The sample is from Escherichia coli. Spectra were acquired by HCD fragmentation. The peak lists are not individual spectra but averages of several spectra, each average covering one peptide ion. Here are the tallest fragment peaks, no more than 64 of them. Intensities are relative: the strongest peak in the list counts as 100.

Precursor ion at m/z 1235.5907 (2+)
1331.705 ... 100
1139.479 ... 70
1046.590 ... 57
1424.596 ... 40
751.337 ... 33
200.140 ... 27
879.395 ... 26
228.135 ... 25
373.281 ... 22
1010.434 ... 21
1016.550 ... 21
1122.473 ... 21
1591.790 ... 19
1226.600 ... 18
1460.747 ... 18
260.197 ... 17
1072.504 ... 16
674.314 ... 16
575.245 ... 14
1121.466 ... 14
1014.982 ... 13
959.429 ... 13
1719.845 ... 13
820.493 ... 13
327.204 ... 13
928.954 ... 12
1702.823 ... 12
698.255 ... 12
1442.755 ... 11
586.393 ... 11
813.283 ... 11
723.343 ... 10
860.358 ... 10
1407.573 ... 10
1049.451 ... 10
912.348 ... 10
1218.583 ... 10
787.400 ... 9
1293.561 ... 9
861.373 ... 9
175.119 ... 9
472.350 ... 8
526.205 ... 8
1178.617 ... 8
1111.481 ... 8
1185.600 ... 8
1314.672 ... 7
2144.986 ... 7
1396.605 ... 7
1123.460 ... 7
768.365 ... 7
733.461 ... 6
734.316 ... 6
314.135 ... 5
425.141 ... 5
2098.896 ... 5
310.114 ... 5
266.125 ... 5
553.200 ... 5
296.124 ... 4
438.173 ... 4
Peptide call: NIVDGN(+0.98)HQMEPGMPESFNVLLK
Confidence: 99%
Elemental formula: C107H168N28O35S2
Theoretical neutral mass: 2469.1668 Da
Protein's organism: Escherichia coli
Stretches of unproven order: N1-I2, G5-N6, P11-G12, P14-E15, L21-K22
Ions assigned:
y2 260.197
y3 373.281
y4 472.350
y5 586.393
y6 733.461
y7 820.493
y9 1046.590
y12 1331.705
y13 1460.747
y14 1591.790
y15 1719.845
y16(2+) 928.954
y18(2+) 1014.982
b2 228.135
b3 327.204
b7 751.337
b8 879.395
b9 1010.434
b10 1139.479
b12 1293.561
b13 1424.596
b19(2+) 1049.451
y12-NH3 1314.672
y14-H2O(2+) 787.400
y15-NH3 1702.823
b7-NH3 734.316
b10-H2O 1121.466
b13-NH3 1407.573
b16-H2O(2+) 860.358
a2 200.140
a7 723.343
a10 1111.481
a13 1396.605
internal HQ 266.125
internal PES-H2O 296.124
internal GN(+0.98)H 310.114
internal PES 314.135
internal DGN(+0.98)H 425.141
internal GN(+0.98)HQ 438.173
internal HQME 526.205
internal PESFN 575.245
internal PESFNV 674.314